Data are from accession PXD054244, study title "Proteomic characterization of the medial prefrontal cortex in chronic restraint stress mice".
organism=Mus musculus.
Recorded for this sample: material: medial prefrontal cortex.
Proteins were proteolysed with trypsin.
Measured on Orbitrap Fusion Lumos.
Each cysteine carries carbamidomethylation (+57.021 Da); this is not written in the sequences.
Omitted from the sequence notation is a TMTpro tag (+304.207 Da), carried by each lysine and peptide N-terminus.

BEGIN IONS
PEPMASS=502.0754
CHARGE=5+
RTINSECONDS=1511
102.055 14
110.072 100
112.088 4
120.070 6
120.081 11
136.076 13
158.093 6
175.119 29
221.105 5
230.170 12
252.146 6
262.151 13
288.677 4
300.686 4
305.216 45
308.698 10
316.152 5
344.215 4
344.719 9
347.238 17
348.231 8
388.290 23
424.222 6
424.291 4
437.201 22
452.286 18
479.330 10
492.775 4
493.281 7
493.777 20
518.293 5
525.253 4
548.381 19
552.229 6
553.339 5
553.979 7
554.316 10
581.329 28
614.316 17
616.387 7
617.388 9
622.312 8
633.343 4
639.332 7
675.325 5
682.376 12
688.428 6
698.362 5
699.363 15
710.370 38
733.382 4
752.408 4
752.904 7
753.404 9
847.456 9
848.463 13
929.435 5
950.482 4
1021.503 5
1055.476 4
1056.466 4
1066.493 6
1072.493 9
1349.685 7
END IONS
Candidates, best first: {"FEEHKNEKDMMR": "99%"}
Protein: NADH dehydrogenase [ubiquinone] 1 beta subcomplex subunit 9 (Ndufb9, Q9CQJ8)
Protein positions: 48-59
Protein's organism: Mus musculus
Peaks accounted for: 102.06: imm(E), 110.07: imm(H), 112.09: imm(R-NH3), 120.08: imm(F), 158.09: y1-NH3, 175.12: y1, 305.22: whole tag, 424.22: b4²⁺, 424.29: a1, 437.20: y3, 452.29: b1, 492.78: y5²⁺, 552.23: y4, 553.34: a2, 553.98: y8³⁺, 554.32: y8³⁺ isotope, 581.33: b2, 614.32: y7²⁺, 682.38: a3, 710.37: b3, 752.90: b7-H2O²⁺, 753.40: b7-NH3²⁺